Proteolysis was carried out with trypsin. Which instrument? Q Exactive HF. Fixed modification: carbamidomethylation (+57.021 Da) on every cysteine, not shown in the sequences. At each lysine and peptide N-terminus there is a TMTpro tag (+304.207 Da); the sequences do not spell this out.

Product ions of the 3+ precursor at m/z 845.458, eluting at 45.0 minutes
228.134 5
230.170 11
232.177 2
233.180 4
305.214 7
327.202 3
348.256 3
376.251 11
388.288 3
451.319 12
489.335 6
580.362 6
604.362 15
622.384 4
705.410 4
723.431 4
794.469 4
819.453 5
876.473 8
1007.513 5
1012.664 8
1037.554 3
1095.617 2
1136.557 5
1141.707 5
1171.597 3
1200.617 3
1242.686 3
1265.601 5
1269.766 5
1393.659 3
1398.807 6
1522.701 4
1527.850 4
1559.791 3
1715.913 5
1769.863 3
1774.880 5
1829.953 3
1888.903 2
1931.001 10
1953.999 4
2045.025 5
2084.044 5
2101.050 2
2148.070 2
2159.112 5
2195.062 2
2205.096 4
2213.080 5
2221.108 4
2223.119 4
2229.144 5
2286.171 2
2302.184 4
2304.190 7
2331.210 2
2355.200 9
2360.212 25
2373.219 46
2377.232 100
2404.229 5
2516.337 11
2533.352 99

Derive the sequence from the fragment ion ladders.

Precursor m/z 845.458 at 3+ works out to 2533.352 Da neutral mass.

y series, reading in from the C-terminus, initial value water plus a proton (19.018):
y1 451.319: +432.301 = K(+304.21)
y2 580.362: +129.043 = E
y3 1012.664: +432.302 = K(+304.21)
y4 1141.707: +129.043 = E
y5 1269.766: +128.059 = Q
y6 1398.807: +129.041 = E
y7 1527.850: +129.043 = E
y9 1715.913: +188.063 = a gap, perhaps G + M, or S + T
y10 1829.953: +114.040 = N
y11 1931.001: +101.048 = T
y13 2159.112: +228.111 = a gap, perhaps D + L/I, or E + V, or M + P
Spacing between the final y ion and MH+: 375.25 = A with the terminal +304.21

b series, read from the N-terminus, starting from a proton (1.007):
b1 376.251: +375.244 = A with the terminal +304.21
b2 489.335: +113.084 = L/I
b3 604.362: +115.027 = D
b4 705.410: +101.048 = T
b5 819.453: +114.043 = N
b6 876.473: +57.020 = G
b7 1007.513: +131.040 = M
b8 1136.557: +129.044 = E
b9 1265.601: +129.044 = E
b10 1393.659: +128.058 = Q
b11 1522.701: +129.042 = E
b13 2084.044: +561.343 = a gap, perhaps E + K(+304.21)
Subtracting water and the last b ion from MH+: 432.30 = K(+304.21)

AIDTNGMEEQEKEK is the matched peptide, and its calculated mass is 2533.352 Da. The masses do not tell L from I, so that choice is not read from the ladders.

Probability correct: 0.99
Assigned peaks: 305.214 cleaved tag, 348.256 a1, 376.251 b1, 451.319 y1, 489.335 b2, 580.362 y2, 604.362 b3, 705.410 b4, 819.453 b5, 876.473 b6, 1007.513 b7, 1012.664 y3, 1136.557 b8, 1141.707 y4, 1265.601 b9, 1269.766 y5, 1393.659 b10, 1398.807 y6, 1522.701 b11, 1527.850 y7, 1715.913 y9, 1829.953 y10, 1931.001 y11, 2084.044 b13, 2159.112 y13